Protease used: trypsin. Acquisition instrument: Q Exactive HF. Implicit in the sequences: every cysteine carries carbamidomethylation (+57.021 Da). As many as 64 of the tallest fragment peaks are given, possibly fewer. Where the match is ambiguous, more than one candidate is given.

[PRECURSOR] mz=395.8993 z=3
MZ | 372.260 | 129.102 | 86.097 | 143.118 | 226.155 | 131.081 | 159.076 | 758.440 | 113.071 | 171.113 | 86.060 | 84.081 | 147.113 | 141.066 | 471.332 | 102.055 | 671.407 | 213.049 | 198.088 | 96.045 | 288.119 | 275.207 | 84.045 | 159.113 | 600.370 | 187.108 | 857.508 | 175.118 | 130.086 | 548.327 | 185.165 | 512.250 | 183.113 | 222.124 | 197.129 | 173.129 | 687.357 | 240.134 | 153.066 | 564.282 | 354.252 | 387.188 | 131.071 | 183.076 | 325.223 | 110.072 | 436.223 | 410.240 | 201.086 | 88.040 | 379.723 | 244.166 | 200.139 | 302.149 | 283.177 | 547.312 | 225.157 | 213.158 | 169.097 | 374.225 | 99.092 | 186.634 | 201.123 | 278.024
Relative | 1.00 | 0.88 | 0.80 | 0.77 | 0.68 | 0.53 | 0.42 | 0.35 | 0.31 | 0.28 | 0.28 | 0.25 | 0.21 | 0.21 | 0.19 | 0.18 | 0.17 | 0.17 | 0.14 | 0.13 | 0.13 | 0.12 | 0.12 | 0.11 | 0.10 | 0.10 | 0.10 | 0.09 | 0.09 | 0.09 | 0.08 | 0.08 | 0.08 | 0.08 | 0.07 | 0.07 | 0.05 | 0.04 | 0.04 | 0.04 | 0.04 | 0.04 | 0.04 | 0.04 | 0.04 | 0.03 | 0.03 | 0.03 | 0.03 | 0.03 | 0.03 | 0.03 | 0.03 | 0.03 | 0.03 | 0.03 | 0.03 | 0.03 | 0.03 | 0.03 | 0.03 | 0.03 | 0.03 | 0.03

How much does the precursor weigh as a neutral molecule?
Taking the proton mass 1.00728 off the m/z and then multiplying by 3 gives 1184.676 Da.

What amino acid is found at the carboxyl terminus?
It is lysine (K).

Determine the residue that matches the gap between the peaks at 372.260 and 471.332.
Difference 99.072, in line with valine (V) (residue mass 99.068).

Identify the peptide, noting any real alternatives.
GTGIVSAEVPKK
Chance of being right: 99%
Competing matches: none

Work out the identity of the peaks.
372.26 (y3), 129.10 (y1-H2O), 86.10 (L/I immonium), 143.12 (int(GI-CO)), 226.16 (int(PK)), 131.08 (a2), 159.08 (b2), 758.44 (y7), 171.11 (int(GI)), 84.08 (K-NH3 immonium), 147.11 (y1), 141.07 (b2-H2O), 471.33 (y4), 102.06 (E immonium), 671.41 (y6), 198.09 (b3-H2O), 288.12 (int(SAE)), 275.21 (y2), 84.05 (E-H2O immonium), 159.11 (int(VS-CO)), 600.37 (y5), 187.11 (int(VS)), 857.51 (y8), 130.09 (y1-NH3), 185.17 (int(IV-CO)), 197.13 (int(VP)), 354.25 (y3-H2O), 387.19 (int(VSAE)), 183.08 (int(AE-H2O)), 325.22 (int(VPK)), 410.24 (b5-H2O), 201.09 (int(AE)), 379.72 (y7^2), 213.16 (int(IV)), 169.10 (int(VS-H2O)), 186.63 (y3^2)

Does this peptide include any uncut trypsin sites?
1, located after K11.

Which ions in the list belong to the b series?
b2.